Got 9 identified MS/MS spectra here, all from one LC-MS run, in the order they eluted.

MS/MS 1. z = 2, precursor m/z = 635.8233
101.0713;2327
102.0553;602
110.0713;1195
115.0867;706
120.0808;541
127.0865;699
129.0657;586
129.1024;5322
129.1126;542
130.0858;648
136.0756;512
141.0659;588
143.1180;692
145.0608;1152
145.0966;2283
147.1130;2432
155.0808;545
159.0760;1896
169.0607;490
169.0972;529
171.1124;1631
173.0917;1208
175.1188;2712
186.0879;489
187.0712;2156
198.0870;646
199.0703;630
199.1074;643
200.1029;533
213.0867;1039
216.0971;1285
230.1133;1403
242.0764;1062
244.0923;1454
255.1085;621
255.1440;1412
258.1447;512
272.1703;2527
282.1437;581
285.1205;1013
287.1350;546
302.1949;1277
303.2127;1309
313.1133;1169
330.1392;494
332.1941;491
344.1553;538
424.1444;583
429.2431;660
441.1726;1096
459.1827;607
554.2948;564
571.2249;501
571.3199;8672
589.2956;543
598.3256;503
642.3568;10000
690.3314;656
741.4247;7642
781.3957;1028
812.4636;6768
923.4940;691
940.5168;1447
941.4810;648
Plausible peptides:
1. ADGSQAVAPTTPR 99%
Matched intensity: 64%; Bond coverage: 9 of 12
Fragment annotation: imm Q = 101.0713; imm R = 129.1126; internal-AV-28 = 143.1180; internal-GS = 145.0608; a2 = 159.0760; b2-18 = 169.0607; internal-AP = 169.0972; internal-AV = 171.1124; y1 = 175.1188; b2 = 187.0712; internal-PT = 199.1074; internal-QA = 200.1029; a3 = 216.0971; b3 = 244.0923; y2-17 = 255.1440; y2 = 272.1703; internal-SQA = 287.1350; b4-18 = 313.1133; internal-GSQA = 344.1553; b5-18 = 441.1726; b5 = 459.1827; y5-17 = 554.2948; y5 = 571.3199; y6 = 642.3568; y7 = 741.4247; y8 = 812.4636; y9-17 = 923.4940; y9 = 940.5168

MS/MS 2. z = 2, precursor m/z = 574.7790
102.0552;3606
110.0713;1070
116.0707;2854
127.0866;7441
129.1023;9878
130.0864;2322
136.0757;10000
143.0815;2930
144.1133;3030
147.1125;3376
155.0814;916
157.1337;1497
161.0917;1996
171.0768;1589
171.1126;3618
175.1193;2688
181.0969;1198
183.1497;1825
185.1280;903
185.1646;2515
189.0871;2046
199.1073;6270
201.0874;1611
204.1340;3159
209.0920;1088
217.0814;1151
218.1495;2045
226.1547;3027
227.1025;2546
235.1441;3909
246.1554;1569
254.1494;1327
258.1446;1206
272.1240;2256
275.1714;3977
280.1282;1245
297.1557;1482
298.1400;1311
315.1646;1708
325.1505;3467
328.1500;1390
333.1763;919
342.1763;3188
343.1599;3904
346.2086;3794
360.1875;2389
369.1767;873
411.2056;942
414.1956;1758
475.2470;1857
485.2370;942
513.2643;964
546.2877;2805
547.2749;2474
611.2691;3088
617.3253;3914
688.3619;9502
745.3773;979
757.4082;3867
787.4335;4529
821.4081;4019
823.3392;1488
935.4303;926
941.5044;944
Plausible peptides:
1. TPEPISTM[+15.9949]EK 90%
Matched intensity: 27%; Bond coverage: 4 of 9
Fragment annotation: imm E = 102.0552; y1-18 = 129.1023; y1-17 = 130.0864; y1 = 147.1125; a2 = 171.1126; b2-18 = 181.0969; b2 = 199.1073; y2-18 = 258.1446; b3 = 328.1500; y7^2+ = 411.2056; y5-64 = 547.2749; y5 = 611.2691; y7-64 = 757.4082; y7 = 821.4081

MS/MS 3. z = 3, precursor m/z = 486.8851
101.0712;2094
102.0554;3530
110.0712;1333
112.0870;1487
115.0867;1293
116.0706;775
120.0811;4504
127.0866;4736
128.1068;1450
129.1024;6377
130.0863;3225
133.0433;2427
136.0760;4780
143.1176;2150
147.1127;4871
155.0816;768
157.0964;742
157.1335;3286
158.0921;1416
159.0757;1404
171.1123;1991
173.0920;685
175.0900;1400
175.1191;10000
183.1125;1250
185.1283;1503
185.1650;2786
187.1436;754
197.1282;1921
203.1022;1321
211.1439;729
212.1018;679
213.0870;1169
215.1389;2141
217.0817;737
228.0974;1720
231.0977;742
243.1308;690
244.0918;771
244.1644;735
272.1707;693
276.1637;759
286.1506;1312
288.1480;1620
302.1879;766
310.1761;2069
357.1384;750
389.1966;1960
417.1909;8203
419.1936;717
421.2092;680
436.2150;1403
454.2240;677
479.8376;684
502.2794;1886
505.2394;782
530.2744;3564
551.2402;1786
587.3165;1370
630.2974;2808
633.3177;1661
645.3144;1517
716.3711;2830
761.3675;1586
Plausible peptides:
1. RMEITC[+57.0215]DNEYK 99%
Matched intensity: 36%; Bond coverage: 5 of 10
Fragment annotation: imm E = 102.0554; imm R-17 = 112.0870; y1-18 = 129.1024; y1-17 = 130.0863; imm C(cam) = 133.0433; imm Y = 136.0760; y1 = 147.1127; b2 = 288.1480; y2 = 310.1761; a3 = 389.1966; b3 = 417.1909; y3-18 = 421.2092; a4 = 502.2794; b4 = 530.2744

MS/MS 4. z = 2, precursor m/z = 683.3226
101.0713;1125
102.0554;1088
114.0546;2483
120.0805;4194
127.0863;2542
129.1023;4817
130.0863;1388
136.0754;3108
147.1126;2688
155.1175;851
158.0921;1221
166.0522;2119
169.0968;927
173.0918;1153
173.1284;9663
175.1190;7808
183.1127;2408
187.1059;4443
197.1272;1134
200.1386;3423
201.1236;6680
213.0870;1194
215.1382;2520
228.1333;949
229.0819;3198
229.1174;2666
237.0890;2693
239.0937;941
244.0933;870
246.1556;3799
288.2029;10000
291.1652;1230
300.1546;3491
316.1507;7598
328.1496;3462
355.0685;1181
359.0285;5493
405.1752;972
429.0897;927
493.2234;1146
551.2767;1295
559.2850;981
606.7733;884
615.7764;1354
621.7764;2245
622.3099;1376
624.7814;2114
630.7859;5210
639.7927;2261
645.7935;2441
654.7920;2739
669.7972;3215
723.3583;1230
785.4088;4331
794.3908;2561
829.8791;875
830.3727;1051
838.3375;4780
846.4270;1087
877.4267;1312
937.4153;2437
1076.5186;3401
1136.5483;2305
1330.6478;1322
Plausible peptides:
1. SLDLVSEESDSGK 99%
Matched intensity: 29%; Bond coverage: 7 of 12
Fragment annotation: imm E = 102.0554; y1-18 = 129.1023; y1-17 = 130.0863; y1 = 147.1126; a2 = 173.1284; b2-18 = 183.1127; y2-17 = 187.1059; b2 = 201.1236; y3 = 291.1652; b3 = 316.1507; y5 = 493.2234; y8 = 838.3375; y9 = 937.4153

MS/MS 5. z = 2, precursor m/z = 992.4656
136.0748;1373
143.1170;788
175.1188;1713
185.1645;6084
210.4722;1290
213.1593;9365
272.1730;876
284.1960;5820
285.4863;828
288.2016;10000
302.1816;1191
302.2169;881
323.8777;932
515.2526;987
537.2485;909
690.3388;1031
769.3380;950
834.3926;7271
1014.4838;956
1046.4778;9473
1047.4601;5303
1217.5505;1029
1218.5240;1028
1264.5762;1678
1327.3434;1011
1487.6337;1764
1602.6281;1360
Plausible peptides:
1. IVAVDGPDGNPDGSTGEDLR 90%
Matched intensity: 67%; Bond coverage: 7 of 19
Fragment annotation: y1 = 175.1188; a2 = 185.1645; b2 = 213.1593; b3 = 284.1960; y2 = 288.2016; y6 = 690.3388; y8 = 834.3926; y10 = 1046.4778

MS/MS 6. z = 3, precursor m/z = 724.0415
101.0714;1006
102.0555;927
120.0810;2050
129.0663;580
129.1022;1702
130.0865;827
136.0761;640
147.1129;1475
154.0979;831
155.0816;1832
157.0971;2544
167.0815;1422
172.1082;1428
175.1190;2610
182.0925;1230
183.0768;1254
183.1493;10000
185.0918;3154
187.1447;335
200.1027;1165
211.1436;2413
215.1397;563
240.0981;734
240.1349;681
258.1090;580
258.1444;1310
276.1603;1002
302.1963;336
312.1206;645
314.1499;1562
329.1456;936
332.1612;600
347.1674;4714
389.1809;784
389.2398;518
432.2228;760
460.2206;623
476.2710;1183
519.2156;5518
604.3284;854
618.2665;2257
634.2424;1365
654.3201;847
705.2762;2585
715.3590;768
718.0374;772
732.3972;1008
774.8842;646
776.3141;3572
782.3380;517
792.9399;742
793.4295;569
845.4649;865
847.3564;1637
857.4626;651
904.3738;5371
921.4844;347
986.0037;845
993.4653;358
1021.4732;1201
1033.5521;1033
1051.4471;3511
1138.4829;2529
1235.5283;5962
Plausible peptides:
1. QAEQEGRPAAVSTLQQSLEK 99%
Matched intensity: 27%; Bond coverage: 11 of 19
Fragment annotation: a1 = 101.0714; imm E = 102.0555; y1-18 = 129.1022; y1-17 = 130.0865; y1 = 147.1129; a2 = 172.1082; b2-18 = 182.0925; b2-17 = 183.0768; b2 = 200.1027; internal-PAA = 240.1349; y2-18 = 258.1444; b3-17 = 312.1206; b3 = 329.1456; y3 = 389.2398; y4 = 476.2710; y5 = 604.3284; b13-18^2+ = 654.3201; y6-17 = 715.3590; prec-18^3+ = 718.0374; y6 = 732.3972; b15-18^2+ = 774.8842; b7-17 = 782.3380; y15^2+ = 792.9399; y7 = 845.4649; y16^2+ = 857.4626; y17^2+ = 921.4844; y18^2+ = 986.0037; b10-17 = 1021.4732; y9 = 1033.5521

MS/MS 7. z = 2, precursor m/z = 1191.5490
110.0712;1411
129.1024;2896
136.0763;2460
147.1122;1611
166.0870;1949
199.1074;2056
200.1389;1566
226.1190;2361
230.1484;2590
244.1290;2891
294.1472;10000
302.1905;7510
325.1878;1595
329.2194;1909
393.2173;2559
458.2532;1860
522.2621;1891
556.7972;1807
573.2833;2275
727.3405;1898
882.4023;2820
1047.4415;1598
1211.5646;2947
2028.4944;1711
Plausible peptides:
1. AATVESWHTEVSGYNIDEVM[+15.9949]K 90%
Matched intensity: 69%; Bond coverage: 7 of 20
Fragment annotation: imm H = 110.0712; y1-18 = 129.1024; imm Y = 136.0763; y1 = 147.1122; b3-18 = 226.1190; y2-64 = 230.1484; b3 = 244.1290; y2 = 294.1472; b4-18 = 325.1878; y3-64 = 329.2194; y3 = 393.2173; y4 = 522.2621; y5-64 = 573.2833; b7-18 = 727.3405; b8 = 882.4023; b11 = 1211.5646

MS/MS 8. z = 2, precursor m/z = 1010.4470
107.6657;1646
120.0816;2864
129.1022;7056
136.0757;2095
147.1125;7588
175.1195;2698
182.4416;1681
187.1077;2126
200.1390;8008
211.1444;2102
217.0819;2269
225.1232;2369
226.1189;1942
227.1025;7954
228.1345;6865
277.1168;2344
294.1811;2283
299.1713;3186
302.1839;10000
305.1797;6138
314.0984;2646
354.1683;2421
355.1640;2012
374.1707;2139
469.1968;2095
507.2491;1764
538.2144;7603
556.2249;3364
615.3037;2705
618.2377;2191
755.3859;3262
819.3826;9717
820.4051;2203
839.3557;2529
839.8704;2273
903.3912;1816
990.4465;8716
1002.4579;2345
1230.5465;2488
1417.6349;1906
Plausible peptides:
1. [-17.0265]-QLEDSVADNVM[+15.9949]PAEDM[+15.9949]IK 90%
Matched intensity: 28%; Bond coverage: 6 of 17
Fragment annotation: y1-18 = 129.1022; y1 = 147.1125; b2 = 225.1232; b3 = 354.1683; b4 = 469.1968; b5-18 = 538.2144; b5 = 556.2249; y7 = 819.3826

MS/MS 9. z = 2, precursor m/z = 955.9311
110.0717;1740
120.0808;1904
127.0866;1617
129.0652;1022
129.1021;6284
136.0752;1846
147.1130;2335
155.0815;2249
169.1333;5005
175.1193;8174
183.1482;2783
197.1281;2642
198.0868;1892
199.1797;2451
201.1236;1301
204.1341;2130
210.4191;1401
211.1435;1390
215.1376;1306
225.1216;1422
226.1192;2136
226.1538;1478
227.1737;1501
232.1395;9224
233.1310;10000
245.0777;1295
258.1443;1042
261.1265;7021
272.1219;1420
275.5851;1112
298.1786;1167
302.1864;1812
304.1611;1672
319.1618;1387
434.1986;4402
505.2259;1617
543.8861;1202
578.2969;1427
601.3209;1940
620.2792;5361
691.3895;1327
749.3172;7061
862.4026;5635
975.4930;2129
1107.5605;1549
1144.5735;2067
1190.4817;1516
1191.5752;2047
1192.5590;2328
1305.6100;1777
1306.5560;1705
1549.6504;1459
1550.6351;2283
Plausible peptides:
1. M[+15.9949]LTDENSEIIEWSDGR 90%
Matched intensity: 53%; Bond coverage: 11 of 15
Fragment annotation: y1 = 175.1193; b2-64 = 197.1281; internal-II-28 = 199.1797; internal-LT = 215.1376; internal-II = 227.1737; y2 = 232.1395; a2 = 233.1310; internal-DE = 245.0777; b2 = 261.1265; b3-64 = 298.1786; y4 = 434.1986; y5 = 620.2792; y6 = 749.3172; y7 = 862.4026; y8 = 975.4930; y10 = 1191.5752; y11 = 1305.6100; y13 = 1549.6504

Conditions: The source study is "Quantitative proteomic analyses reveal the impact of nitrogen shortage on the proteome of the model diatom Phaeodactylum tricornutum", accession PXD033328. Sample: Phaeodactylum tricornutum. Recorded for this sample: strain: Pt1 CCMP2561; material: cells; time: 7 days. Proteins were digested with trypsin. The mass spectrometer used was Q Exactive HF, with HCD as the fragmentation method.